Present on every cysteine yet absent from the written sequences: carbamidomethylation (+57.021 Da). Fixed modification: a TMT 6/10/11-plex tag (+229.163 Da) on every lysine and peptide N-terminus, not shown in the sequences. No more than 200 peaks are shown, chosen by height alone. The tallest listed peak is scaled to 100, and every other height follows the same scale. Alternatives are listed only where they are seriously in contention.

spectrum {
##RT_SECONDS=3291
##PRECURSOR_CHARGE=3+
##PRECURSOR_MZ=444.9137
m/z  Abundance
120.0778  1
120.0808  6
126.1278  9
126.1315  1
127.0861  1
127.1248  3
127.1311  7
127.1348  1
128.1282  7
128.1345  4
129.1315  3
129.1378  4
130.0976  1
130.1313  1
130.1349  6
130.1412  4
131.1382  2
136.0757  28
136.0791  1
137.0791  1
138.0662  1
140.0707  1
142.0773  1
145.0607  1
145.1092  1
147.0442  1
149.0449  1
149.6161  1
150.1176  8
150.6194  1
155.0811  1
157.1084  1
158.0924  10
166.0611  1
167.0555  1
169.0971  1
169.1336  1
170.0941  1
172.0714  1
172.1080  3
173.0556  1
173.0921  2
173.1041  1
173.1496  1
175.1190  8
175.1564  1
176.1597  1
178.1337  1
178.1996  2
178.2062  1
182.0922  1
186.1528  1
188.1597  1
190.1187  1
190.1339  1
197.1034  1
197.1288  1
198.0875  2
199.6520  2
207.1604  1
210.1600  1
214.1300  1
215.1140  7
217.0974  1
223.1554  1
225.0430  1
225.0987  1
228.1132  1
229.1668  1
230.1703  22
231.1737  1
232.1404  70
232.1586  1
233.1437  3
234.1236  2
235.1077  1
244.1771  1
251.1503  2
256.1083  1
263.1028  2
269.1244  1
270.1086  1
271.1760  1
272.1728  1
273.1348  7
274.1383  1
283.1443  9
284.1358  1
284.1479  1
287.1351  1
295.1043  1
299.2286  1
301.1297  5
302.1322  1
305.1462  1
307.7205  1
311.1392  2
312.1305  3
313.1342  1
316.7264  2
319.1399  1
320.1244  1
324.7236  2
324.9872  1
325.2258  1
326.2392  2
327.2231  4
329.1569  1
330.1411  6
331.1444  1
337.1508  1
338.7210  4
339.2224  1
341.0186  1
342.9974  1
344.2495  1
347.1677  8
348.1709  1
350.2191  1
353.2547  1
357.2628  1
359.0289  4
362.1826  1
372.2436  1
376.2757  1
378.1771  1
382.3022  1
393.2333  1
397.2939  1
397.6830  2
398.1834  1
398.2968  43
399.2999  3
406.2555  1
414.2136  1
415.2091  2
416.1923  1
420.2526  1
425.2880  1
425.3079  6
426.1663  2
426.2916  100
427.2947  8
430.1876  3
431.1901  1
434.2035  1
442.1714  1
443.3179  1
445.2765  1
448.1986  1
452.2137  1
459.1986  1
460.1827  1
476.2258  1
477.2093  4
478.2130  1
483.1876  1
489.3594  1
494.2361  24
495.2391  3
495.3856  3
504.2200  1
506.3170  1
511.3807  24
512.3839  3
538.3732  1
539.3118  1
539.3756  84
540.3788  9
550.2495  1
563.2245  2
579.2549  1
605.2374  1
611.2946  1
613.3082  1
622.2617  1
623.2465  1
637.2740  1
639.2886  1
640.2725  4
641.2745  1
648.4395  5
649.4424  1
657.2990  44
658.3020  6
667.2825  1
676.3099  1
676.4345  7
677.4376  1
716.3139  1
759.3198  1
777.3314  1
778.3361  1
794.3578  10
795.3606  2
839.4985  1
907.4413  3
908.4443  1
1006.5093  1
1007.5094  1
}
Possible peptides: {"PVLHYFDGR": 0.99}
Elemental formula: C60[13C]4H94N15[15N]O15
Calculated mass: 1331.7189 Da
Bonds covered: 8 of 8
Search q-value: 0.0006
Species: Mus musculus
Order taken from the database: none
Annotation:
120.0808,Imm-F
126.1278,tag reporter
126.1315,tag reporter
127.1248,tag reporter
127.1311,tag reporter
127.1348,tag reporter
128.1282,tag reporter
128.1345,tag reporter
129.1315,tag reporter
129.1378,tag reporter
130.1313,tag reporter
130.1349,tag reporter
130.1412,tag reporter
131.1382,tag reporter
136.0757,Imm-Y
137.0791,Imm-Y 13C
145.0607,internal DG-CO
157.1084,y1-H2O
158.0924,y1-NH3
173.0556,internal DG
175.1190,y1
214.1300,y2-H2O
215.1140,y2-NH3
223.1554,internal LH-CO
230.1703,whole tag
231.1737,whole tag 13C
232.1404,y2
233.1437,y2 13C
235.1077,internal FD-CO
251.1503,internal LH
263.1028,internal FD
273.1348,internal HY-CO
274.1383,internal HY-CO 13C
283.1443,internal YF-CO
284.1479,internal YF-CO 13C
299.2286,a1
301.1297,internal HY
302.1322,internal HY 13C
311.1392,internal YF
320.1244,internal FDG
327.2231,b1
329.1569,y5 2+
330.1411,y3-NH3
331.1444,y3-NH3 13C
338.7210,b4 2+
339.2224,b4 2+ 13C
347.1677,y3
348.1709,y3 13C
350.2191,internal VLH
397.6830,y6 2+
398.1834,y6 2+ 13C
398.2968,a2
399.2999,a2 13C
414.2136,internal LHY
420.2526,b5 2+
426.1663,internal YFD
426.2916,b2
427.2947,b2 13C
448.1986,internal HYF
476.2258,y4-H2O
477.2093,y4-NH3
478.2130,y4-NH3 13C
483.1876,internal YFDG
494.2361,y4
495.2391,y4 13C
511.3807,a3
512.3839,a3 13C
539.3756,b3
540.3788,b3 13C
563.2245,internal HYFD
639.2886,y5-H2O
640.2725,y5-NH3
641.2745,y5-NH3 13C
648.4395,a4
649.4424,a4 13C
657.2990,y5
658.3020,y5 13C
676.4345,b4
677.4376,b4 13C
777.3314,y6-NH3
778.3361,y6-NH3 13C
794.3578,y6
795.3606,y6 13C
839.4985,b5
907.4413,y7
908.4443,y7 13C
1006.5093,y8
1007.5094,y8 13C

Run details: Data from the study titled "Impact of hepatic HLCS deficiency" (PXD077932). This one is from Mus musculus. Experimental condition: run type: fraction series; material: liver; genotype: Hlcs floxed; time: 24 h fasted; tmt mix: eGFP-injected control and iCre-injected Hlcs liver knockout; fraction: 11. Enzyme: trypsin. How were the spectra acquired? On Orbitrap Fusion Lumos, using HCD.